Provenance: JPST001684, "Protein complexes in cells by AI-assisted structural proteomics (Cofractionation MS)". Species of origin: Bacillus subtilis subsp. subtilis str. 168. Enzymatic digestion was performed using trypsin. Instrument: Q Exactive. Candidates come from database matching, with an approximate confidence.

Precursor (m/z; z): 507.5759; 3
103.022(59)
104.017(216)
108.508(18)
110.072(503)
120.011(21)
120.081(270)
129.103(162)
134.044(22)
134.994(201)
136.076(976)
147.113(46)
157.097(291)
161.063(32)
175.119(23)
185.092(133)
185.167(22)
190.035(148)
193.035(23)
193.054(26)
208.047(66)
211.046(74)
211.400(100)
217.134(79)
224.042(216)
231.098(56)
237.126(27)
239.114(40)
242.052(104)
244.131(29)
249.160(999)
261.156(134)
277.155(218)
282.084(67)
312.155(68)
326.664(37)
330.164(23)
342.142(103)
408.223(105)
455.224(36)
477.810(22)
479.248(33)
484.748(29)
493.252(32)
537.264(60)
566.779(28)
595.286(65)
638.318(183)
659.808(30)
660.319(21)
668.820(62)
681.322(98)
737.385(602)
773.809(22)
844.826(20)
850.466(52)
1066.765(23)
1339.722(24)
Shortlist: {"SPFGGGVHTPELHAD": "95%"}
Mods: none
Formula: C67H97N19O22
Calculated mass: 1519.7056 Da
Mass error: +0.2 ppm
Share of listed intensity explained: 23%
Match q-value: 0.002
From protein: Pyruvate dehydrogenase E1 component subunit beta (pdhB, P21882)
Protein positions: 117-131
Stretches of unproven order: S1-P2, G5-T9, P10-E11, H13-A14
Assignments: 110.072 is immonium H; 120.081 is immonium F; 134.044 is y(1); 157.097 is a(2); 185.092 is b(2); 342.142 is y(3); 455.224 is y(4); 566.779 is y(11) 2+; 595.286 is y(12) 2+; 659.808 is y(13)-H2O 2+; 668.820 is y(13) 2+; 681.322 is y(6)